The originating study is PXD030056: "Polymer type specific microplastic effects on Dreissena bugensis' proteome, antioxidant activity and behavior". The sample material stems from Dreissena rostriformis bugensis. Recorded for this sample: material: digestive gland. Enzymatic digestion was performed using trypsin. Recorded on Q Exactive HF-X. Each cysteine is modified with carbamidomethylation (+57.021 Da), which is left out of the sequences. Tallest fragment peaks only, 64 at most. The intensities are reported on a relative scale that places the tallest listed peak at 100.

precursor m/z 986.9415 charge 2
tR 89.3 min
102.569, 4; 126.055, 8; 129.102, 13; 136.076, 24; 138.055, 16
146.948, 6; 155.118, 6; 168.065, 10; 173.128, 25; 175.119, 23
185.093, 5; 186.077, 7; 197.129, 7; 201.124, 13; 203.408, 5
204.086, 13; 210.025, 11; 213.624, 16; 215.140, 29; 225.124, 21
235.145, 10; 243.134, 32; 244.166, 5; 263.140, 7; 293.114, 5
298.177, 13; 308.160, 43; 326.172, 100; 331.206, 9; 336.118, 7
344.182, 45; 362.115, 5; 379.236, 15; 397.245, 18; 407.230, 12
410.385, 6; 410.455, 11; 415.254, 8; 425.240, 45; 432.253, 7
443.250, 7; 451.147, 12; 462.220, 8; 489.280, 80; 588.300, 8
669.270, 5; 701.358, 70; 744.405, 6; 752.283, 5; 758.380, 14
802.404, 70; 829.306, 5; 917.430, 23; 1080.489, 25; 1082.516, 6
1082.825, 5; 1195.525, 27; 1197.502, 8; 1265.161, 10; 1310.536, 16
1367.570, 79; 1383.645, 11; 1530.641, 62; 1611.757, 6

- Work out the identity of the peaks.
  136.076 -> imm(Y), 173.128 -> int. TV-CO, 175.119 -> y1+, 201.124 -> int. TV, 215.140 -> a2+, 225.124 -> b2-H2O+, 235.145 -> int. VY-CO, 243.134 -> b2+, 263.140 -> int. VY, 326.172 -> b3-H2O+, 331.206 -> y3+, 336.118 -> int. YGD, 344.182 -> b3+, 415.254 -> a4+, 425.240 -> b4-H2O+, 432.253 -> y4+, 443.250 -> b4+, 451.147 -> int. YGDD, 489.280 -> y5+, 588.300 -> b5-H2O+, 701.358 -> y7+, 802.404 -> y8+, 917.430 -> y9+, 1080.489 -> y10+, 1195.525 -> y11+, 1310.536 -> y12+, 1367.570 -> y13+, 1530.641 -> y14+

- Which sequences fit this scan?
  ELTVYGDDYDTPDGTGVR
Confidence: confident

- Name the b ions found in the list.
  b2, b3 and b4.

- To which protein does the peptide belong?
  UDP-glucose 4-epimerase (DPMN_173563, A0A9D4E4C1, Dreissena polymorpha), residues 238 to 255 (not unique: other genes encoding it, 1).